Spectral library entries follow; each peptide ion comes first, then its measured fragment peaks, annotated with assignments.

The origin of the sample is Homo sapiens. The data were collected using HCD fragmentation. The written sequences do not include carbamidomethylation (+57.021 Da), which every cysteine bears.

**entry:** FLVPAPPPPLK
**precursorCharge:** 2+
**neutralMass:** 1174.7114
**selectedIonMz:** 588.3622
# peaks
101.071 : 4
102.055 : 5
110.071 : 17
120.080 : 63 = imm(F)
126.054 : 4
129.102 : 18 = y1-H2O
130.086 : 7 = y1-NH3
136.075 : 31
141.102 : 27 = int PA-CO
147.112 : 12 = y1
155.117 : 4
166.085 : 4
169.096 : 24 = int PA
175.118 : 11
176.106 : 12
183.111 : 2
183.149 : 2 = int PL-CO
195.112 : 5 = int PP
197.127 : 5 = int VP
200.139 : 12
211.143 : 2 = int PL
221.127 : 8
228.133 : 4
231.112 : 10
233.164 : 74 = a2
242.149 : 2
249.122 : 2
261.159 : 89 = b2
276.179 : 2 = y5^2+
302.148 : 4
312.177 : 13
315.074 : 2
322.186 : 4
324.706 : 52 = y6^2+
326.206 : 4
357.249 : 5 = y3
358.207 : 7
360.226 : 4 = b3
362.180 : 2
363.200 : 5 = int PAPP
408.751 : 10 = y8^2+
423.260 : 2
436.291 : 2 = y4-H2O
454.301 : 31 = y4
460.250 : 2 = int PAPPP
484.286 : 4
502.300 : 6 = int PPPPL
520.309 : 6
551.353 : 29 = y5
579.325 : 5
597.374 : 2
630.393 : 5
648.406 : 100 = y6
676.389 : 3
692.404 : 5
696.377 : 4
702.386 : 2
703.395 : 4
719.442 : 10 = y7
816.495 : 31 = y8
855.468 : 7
915.552 : 2
926.509 : 11
1028.548 : 2
Probability correct: 0.99

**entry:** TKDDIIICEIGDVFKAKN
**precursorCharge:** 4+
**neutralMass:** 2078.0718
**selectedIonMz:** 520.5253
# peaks
120.081 : 48 = imm(F)
129.102 : 22
133.043 : 21 = imm(C(cam))
136.076 : 12
147.113 : 10
149.045 : 9
167.055 : 25
185.127 : 8
199.072 : 12
199.181 : 11
201.123 : 79
215.139 : 9
218.149 : 20
229.118 : 100
233.164 : 18
239.094 : 8
242.149 : 12
261.160 : 13 = y2
262.085 : 17
273.149 : 8
274.121 : 17
290.080 : 57
299.061 : 75
301.058 : 38
314.183 : 9 = y3-H2O
342.203 : 33 = int DII
344.143 : 15 = int DDI
351.201 : 10
360.028 : 11
361.026 : 9
403.164 : 33 = int ICE
415.037 : 10
416.038 : 24
417.035 : 21
422.281 : 18
426.268 : 24
457.228 : 9 = int DDII
460.205 : 22 = b4
460.287 : 43 = y4
500.236 : 8
545.285 : 9
550.340 : 33
554.328 : 34
573.286 : 69 = b5
573.362 : 8
575.210 : 8
607.355 : 59 = y5
631.817 : 9 = y11-H2O^2+
640.817 : 19 = y11^2+
658.380 : 13 = a6
668.362 : 11 = b6-H2O
686.373 : 73 = b6
697.411 : 50
701.397 : 71
706.418 : 13 = y6
799.455 : 12 = b7
810.496 : 22
811.489 : 11
814.480 : 34
821.453 : 10 = y7
878.473 : 65 = y8
991.556 : 25 = y9
992.574 : 15
1120.602 : 14 = y10
Probability correct: 0.99